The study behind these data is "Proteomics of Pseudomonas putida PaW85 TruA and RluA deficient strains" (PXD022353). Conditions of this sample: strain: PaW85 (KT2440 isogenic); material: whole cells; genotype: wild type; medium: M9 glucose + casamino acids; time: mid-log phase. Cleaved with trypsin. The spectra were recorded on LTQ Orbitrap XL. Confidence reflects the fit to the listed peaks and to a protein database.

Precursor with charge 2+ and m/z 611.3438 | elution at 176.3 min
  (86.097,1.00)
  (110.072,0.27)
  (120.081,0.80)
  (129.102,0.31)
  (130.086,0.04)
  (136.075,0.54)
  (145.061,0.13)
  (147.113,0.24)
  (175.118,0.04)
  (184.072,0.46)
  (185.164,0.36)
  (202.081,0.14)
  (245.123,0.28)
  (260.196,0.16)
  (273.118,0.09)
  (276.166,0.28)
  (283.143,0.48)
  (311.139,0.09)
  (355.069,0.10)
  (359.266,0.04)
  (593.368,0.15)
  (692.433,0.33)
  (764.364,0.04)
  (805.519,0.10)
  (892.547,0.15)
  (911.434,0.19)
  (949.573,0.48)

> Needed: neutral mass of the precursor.
1220.673 Da, the result of (m/z minus 1.00728) times 2.

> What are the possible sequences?
GSGAGSLVAYVLK
Estimated probability: 99%

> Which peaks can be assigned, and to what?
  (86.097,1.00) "imm(L/I)"
  (110.072,0.27) "?"
  (120.081,0.80) "?"
  (129.102,0.31) "y1-H2O+"
  (130.086,0.04) "y1-NH3+"
  (136.075,0.54) "imm(Y)"
  (145.061,0.13) "b2+"
  (147.113,0.24) "y1+"
  (175.118,0.04) "?"
  (184.072,0.46) "b3-H2O+"
  (185.164,0.36) "?"
  (202.081,0.14) "b3+"
  (245.123,0.28) "a4+"
  (260.196,0.16) "y2+"
  (273.118,0.09) "b4+"
  (276.166,0.28) "?"
  (283.143,0.48) "?"
  (311.139,0.09) "?"
  (355.069,0.10) "?"
  (359.266,0.04) "y3+"
  (593.368,0.15) "y5+"
  (692.433,0.33) "y6+"
  (764.364,0.04) "?"
  (805.519,0.10) "y7+"
  (892.547,0.15) "y8+"
  (911.434,0.19) "?"
  (949.573,0.48) "y9+"

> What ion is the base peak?
The m/z 86.097 peak is imm(L/I), meaning the immonium ion of leucine or isoleucine.

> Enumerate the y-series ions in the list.
y1, y2, y3, y5, y6, y7, y8 and y9.

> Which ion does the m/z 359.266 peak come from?
m/z 359.266, ion y3+, the last 3 residues (VLK), charge 1+.